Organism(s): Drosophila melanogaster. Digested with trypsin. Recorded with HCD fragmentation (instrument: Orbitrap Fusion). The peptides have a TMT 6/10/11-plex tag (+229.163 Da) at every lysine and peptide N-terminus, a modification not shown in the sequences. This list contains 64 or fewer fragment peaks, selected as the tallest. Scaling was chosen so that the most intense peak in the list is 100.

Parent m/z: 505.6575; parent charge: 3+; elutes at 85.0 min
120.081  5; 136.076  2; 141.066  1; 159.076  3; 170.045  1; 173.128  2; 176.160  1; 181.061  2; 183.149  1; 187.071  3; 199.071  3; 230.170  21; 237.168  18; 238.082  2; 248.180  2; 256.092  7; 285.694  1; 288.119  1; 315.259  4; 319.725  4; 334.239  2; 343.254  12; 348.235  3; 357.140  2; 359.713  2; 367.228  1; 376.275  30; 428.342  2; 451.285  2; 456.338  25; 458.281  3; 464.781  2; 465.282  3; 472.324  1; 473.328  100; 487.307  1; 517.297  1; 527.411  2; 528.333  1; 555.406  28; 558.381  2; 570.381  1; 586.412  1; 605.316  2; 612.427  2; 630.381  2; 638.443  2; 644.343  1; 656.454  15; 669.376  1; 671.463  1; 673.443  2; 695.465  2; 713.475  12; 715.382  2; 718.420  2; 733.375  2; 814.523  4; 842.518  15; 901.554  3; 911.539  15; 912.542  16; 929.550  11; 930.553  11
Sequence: LLVTGESLPK
Confidence: 99%
Modifications: only the fixed ones
Elemental formula: C64[13C]8H125N13[15N]2O19
Error: +1.4 ppm
Share of listed intensity explained: 82%
Bond coverage: 9 of 9
Protein: Gastrulation defective protein 1 homolog (CG5543, Q9W1J3)
Location: 438-447
Precursor neutral mass: 1513.951 Da
Order not shown by the fragments: none
Peak labels:
mz,ion
141.07,int TG-H2O
159.08,int TG
187.07,int GE
230.17,intact tag
237.17,y2(2+)
288.12,int TGE
315.26,a1
343.25,b1
376.28,y1
428.34,a2
456.34,b2
473.33,y2
527.41,a3
555.41,b3
586.41,y3
638.44,b4-H2O
656.45,b4
673.44,y4
695.47,b5-H2O
713.48,b5
814.52,a6
842.52,b6
901.55,a7
911.54,b7-H2O
912.54,b7-H2O isotope
929.55,b7
930.55,b7 isotope